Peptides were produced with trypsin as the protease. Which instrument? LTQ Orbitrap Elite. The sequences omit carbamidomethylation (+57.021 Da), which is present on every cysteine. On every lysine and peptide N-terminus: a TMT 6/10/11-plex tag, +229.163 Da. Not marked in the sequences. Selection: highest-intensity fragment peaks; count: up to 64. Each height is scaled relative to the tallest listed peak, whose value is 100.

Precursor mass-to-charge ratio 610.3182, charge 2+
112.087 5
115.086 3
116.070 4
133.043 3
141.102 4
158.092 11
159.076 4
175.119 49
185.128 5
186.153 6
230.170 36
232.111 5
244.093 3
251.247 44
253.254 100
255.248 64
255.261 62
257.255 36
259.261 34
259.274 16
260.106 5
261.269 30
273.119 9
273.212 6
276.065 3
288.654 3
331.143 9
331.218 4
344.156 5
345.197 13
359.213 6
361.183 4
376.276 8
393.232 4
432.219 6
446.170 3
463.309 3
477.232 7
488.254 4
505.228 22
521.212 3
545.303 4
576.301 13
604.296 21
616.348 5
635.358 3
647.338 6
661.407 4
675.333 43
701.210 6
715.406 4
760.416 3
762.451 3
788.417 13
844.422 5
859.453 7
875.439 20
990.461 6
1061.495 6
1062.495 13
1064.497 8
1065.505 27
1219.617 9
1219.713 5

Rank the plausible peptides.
{"DCVAIAADR": "99%"}

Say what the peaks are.
112.087 R-NH3 immonium; 133.043 C(cam) immonium; 158.092 y1-NH3; 175.119 y1; 230.170 tag ion; 273.119 y2-NH3; 331.143 int(CVA); 344.156 y3-NH3; 345.197 b1; 361.183 y3; 432.219 y4; 477.232 a2; 505.228 b2; 545.303 y5; 576.301 a3; 604.296 b3; 647.338 a4; 675.333 b4; 715.406 y7; 760.416 a5; 788.417 b5; 859.453 b6; 875.439 y8

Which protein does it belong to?
Proteasome subunit beta (MGAL_10B071160, A0A8B6BEW3), residues 18 to 26.

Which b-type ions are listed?
b1, b2, b3, b4, b5 and b6.

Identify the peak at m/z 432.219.
That's y4 at m/z 432.219, in other words the last 4 residues (AADR), charge 1+.